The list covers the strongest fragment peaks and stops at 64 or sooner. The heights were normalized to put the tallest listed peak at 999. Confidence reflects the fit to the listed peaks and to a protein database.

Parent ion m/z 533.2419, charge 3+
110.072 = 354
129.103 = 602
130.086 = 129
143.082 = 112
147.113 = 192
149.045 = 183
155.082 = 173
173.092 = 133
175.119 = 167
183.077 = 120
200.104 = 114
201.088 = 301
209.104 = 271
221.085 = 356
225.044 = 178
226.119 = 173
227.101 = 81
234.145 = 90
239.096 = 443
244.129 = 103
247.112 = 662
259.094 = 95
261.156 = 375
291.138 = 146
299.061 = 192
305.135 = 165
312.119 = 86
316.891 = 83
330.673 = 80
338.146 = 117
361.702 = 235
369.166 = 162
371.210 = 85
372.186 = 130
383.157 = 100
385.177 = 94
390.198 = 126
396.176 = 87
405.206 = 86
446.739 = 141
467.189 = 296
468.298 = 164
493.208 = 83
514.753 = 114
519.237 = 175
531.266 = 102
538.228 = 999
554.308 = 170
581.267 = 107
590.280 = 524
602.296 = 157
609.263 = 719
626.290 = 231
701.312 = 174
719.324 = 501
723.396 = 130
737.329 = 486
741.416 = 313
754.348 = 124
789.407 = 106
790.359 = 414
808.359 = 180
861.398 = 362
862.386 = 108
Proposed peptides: {"AHEEAAQAAEAEENK": "99%"}
PTMs: none
Monoisotopic mass: 1596.7016 Da
Mass error: +1.4 ppm
Matched intensity: 60%
Bond coverage: 13 of 14
Observed mass: 1596.704 Da
Fragment annotation: 110.072 Imm-H; 129.103 y1-H2O; 130.086 y1-NH3; 143.082 internal-AA; 147.113 y1; 173.092 internal-EA-CO; 183.077 internal-EA-H2O; 200.104 internal-AQ; 201.088 internal-EA; 209.104 b2; 244.129 y2-NH3; 259.094 internal-EE; 261.156 y2; 305.135 b6²⁺; 338.146 b3; 369.166 b7²⁺; 372.186 y3-H2O; 390.198 y3; 467.189 b4; 519.237 y4; 538.228 b5; 581.267 a6; 590.280 y5; 609.263 b6; 701.312 y6-H2O; 719.324 y6; 737.329 b7; 790.359 y7; 808.359 b8; 861.398 y8

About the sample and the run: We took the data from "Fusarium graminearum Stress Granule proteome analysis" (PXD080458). The origin of the sample is Fusarium graminearum. Conditions of this sample: extract: stress granule-enriched fraction. Proteins were digested with trypsin. Instrument: Q Exactive.